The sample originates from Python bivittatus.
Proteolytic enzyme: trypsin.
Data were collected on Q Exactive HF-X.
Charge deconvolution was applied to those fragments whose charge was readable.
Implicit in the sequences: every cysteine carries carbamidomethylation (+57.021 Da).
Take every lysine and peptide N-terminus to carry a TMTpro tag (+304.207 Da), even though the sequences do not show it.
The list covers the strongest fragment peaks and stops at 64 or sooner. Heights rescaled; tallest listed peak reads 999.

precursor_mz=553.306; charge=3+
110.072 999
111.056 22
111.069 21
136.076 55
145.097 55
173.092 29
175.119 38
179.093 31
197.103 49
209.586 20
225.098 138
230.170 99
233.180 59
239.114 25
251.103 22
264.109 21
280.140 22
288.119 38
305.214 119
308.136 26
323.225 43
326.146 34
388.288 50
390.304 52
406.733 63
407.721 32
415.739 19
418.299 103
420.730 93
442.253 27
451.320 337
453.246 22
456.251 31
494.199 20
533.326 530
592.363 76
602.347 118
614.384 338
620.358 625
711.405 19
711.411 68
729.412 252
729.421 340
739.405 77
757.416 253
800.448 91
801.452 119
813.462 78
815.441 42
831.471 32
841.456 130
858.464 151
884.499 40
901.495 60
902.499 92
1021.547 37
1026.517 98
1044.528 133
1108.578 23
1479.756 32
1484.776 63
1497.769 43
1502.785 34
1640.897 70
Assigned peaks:
110.072: imm. H
620.358: b3+
533.326: b2+
729.421: a4+
614.384: y2+
451.320: y1+
757.416: b4+
729.412: y3+
858.464: b5+
225.098: internal SH
1044.528: b7+
305.214: intact tag
602.347: b3-H2O+
418.299: b1+
1026.517: b7-H2O+
420.730: b5-H2O++
800.448: y4+
739.405: b4-H2O+
592.363: a3+
901.495: y5+
145.097: internal TA-CO
136.076: imm. Y
390.304: a1+
197.103: internal SH-CO
288.119: internal TAD
326.146: internal SHT
456.251: b6-H2O++
173.092: internal TA
308.136: internal SHT-H2O
239.114: internal HT
711.405: y3-H2O+
Likeliest peptide: IDSHTADYK
Reliability: near certain
Modifications: only the fixed ones
Elemental formula: C61[13C]14H118N14[15N]4O23
Intensity explained: 78%
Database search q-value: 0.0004
Protein: B-cell receptor CD22 (LOC112542807, A0A9F5J3T1)
Residues whose order the peaks leave open: none